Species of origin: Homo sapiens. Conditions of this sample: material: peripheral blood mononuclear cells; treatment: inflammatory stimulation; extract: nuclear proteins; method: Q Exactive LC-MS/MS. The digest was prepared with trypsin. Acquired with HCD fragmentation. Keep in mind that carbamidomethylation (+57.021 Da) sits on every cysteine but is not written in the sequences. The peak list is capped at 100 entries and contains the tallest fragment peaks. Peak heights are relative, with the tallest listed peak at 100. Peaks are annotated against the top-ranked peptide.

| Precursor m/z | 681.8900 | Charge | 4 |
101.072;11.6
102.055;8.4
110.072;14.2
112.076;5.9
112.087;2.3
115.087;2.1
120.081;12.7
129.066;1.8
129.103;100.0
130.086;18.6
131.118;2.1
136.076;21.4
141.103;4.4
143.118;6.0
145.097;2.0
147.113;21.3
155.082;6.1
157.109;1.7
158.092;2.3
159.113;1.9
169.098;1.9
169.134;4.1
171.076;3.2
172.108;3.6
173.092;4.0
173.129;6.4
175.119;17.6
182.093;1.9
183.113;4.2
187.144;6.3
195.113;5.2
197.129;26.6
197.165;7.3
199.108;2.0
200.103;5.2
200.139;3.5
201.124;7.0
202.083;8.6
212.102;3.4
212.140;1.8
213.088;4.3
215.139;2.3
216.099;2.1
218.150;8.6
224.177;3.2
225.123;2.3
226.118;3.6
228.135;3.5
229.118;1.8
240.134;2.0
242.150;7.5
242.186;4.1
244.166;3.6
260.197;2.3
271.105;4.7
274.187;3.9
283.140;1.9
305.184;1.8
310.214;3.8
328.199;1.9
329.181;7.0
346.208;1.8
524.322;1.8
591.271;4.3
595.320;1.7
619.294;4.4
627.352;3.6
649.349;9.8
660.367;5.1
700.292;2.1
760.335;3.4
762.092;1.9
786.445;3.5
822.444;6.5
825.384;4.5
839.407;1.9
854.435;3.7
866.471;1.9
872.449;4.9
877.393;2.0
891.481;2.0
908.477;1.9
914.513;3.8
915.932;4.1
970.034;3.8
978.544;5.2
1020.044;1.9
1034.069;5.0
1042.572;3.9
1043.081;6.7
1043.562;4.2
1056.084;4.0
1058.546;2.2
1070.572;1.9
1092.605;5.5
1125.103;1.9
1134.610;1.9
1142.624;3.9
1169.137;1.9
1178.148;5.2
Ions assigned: 147.11: y_1 | 218.15: y_2 | 346.21: y_3 | 978.54: y_16^2 | 1042.57: y_17^2 | 1142.62: y_19^2 | 762.09: y_19^3 | 1178.15: y_20^2 | 242.19: b_2 | 129.10: y_1-18 | 130.09: y_1-17 | 200.14: y_2-18 | 201.12: y_2-17 | 328.20: y_3-18 | 329.18: y_3-17 | 970.03: y_16-17^2 | 1034.07: y_17-17^2 | 1169.14: y_20-18^2 | 224.18: b_2-18 | 212.14: b_4-18^2 | 524.32: b_5-18 | 101.07: Imm-Q | 102.06: Imm-E | 112.09: Imm-R-17 | 1043.08: y_17^2 isotope
Best hit: KLQATVQELQKRLDRLEETVQAK 90%
Monoisotopic mass: 2723.5294 Da | Precursor error: +0.6 ppm | Matched intensity: 41% | Bonds covered: 8 of 22 | Protein: Coronin-1A (CORO1A, P31146) | Organism: Homo sapiens